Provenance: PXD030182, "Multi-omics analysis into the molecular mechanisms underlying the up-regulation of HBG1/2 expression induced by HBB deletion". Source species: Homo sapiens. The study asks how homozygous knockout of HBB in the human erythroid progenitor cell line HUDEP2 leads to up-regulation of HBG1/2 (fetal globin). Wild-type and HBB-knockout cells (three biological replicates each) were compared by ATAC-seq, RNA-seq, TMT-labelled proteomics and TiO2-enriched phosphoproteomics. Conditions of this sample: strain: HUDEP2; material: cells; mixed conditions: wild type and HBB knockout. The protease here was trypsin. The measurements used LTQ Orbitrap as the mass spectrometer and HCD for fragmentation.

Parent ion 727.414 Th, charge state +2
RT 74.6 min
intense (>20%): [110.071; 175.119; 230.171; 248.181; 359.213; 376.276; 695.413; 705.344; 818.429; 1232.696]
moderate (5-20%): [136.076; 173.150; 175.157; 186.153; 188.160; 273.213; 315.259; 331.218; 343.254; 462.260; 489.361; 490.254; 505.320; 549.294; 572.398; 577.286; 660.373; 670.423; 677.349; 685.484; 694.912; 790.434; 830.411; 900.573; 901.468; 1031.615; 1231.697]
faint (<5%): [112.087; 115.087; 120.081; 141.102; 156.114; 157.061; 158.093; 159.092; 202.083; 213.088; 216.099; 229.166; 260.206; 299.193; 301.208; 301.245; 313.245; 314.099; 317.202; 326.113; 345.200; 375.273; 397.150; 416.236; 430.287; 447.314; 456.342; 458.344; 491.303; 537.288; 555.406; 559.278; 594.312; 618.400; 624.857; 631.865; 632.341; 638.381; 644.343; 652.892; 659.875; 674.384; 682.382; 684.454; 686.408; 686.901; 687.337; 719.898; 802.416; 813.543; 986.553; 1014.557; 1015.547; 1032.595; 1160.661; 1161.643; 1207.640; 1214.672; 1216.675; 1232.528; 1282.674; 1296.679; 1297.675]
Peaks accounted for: 376.28 y1 +K[TMT6plex], 489.36 y2 +L, 359.21 b1 +[TMT6plex]-E, 490.25 b2 +M, 577.29 b3 +S, 705.34 b4 +Q, 818.43 b5 +L, 572.40 y3-CH4SO, 685.48 y4-CH4SO, 813.54 y5-CH4SO, 900.57 y6-CH4SO, 1031.62 y7-CH4SO, 559.28 b3-H2O, 687.34 b4-H2O, 901.47 b6-CH4SO, 1014.56 b7-CH4SO, 331.22 a1, 462.26 a2, 549.29 a3, 677.35 a4, 790.43 a5, 695.41 precursor-CH4SO++, 230.17 cleaved tag
Rank 1: [TMT6plex]-EMSQLM[Oxidation]LK[TMT6plex] 99%
Modifications: a TMT 6/10/11-plex tag on the N-terminus, oxidation on M6 and a TMT 6/10/11-plex tag on K8 | Chemical formula: C57[13C]8H114N12[15N]2O18S2 | Share of listed intensity explained: 56% | Cleavages seen: 7 of 7 | From protein: SWI/SNF-related matrix-associated actin-dependent regulator of chromatin subfamily A containing DEAD/H box 1 (SMARCAD1, Q9H4L7) | Position in protein: 799-806 | Residues whose order the peaks leave open: none